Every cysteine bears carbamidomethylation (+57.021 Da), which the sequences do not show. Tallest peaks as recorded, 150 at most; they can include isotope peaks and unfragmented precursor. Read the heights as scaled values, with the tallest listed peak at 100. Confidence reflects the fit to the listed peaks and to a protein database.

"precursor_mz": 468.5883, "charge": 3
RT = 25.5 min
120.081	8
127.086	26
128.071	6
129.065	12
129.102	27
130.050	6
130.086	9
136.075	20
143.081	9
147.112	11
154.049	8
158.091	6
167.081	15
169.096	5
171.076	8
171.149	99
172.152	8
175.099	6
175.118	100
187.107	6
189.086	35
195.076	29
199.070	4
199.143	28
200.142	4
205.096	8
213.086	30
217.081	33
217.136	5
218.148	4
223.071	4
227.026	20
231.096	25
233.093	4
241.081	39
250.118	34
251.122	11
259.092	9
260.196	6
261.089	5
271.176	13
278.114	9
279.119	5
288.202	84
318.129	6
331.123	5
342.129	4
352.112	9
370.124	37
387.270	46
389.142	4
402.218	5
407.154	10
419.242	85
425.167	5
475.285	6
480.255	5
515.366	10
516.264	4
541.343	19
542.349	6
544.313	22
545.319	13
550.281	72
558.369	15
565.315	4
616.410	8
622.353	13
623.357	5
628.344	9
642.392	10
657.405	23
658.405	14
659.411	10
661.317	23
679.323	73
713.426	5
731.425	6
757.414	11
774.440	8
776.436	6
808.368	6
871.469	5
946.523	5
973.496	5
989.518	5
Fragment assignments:
158.091: y1-NH3
171.149: a2
172.152: a2 iso1
175.118: y1
199.143: b2
271.176: y2-NH3
288.202: y2
318.129: internal SET
331.123: internal TND
387.270: y3
516.264: b5
541.343: y4-NH3
542.349: y4-NH3 iso1
558.369: y4
642.392: y5-NH3
757.414: y6-NH3
774.440: y6
Shortlist:
1. VVSETNDTK(carb)VLR (confidence 90%)
Modified residues: carbamylation on K9
Molecular formula: C58H102N18O22
Monoisotopic mass: 1402.7416 Da
Error: +1.0 ppm
Explained intensity: 32%
Bond coverage: 7 of 11
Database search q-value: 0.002
Taxon: Homo sapiens
Measured neutral mass: 1402.743 Da

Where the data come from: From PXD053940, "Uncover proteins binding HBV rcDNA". Sample source (organism): Homo sapiens. Digestion enzyme: trypsin. For these measurements the instrument was Orbitrap Exploris 480 and fragmentation was done by HCD.